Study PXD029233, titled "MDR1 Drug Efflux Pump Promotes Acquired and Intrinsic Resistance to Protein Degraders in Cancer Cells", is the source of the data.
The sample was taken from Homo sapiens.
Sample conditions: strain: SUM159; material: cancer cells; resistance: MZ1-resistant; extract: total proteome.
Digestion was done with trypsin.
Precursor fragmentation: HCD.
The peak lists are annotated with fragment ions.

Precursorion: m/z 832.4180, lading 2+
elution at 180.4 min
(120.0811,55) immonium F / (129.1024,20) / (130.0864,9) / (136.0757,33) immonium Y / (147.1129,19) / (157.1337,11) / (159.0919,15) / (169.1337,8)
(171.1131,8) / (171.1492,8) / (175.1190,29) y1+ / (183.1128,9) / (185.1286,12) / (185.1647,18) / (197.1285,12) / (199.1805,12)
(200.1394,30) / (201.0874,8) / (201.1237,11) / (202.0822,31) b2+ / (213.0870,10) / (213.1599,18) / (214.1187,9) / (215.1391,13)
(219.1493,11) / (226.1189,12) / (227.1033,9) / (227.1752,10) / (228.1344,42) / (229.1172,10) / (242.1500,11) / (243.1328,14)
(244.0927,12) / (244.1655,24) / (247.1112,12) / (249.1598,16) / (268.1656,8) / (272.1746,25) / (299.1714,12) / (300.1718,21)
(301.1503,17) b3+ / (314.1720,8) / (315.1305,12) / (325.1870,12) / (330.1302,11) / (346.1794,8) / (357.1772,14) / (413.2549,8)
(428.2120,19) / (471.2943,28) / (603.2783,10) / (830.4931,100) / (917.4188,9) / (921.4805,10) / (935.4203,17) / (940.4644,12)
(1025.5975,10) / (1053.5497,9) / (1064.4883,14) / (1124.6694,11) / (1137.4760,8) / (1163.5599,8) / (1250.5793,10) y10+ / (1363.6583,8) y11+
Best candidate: SNVIDSM[+15.9949]LFVFGYR
Assignment confidence: good, 90%
Next best: none
Theoretical neutral mass: 1662.8076 Da; Precursor mass error: +8.3 ppm; Intensity explained: 18%; Bonds covered: 4 of 13; Protein: Structural maintenance of chromosomes protein 4 (SMC4, Q9NTJ3); Precursor neutral mass: 1662.821 Da; Stretches of unproven order: S1-N2, D5-Y13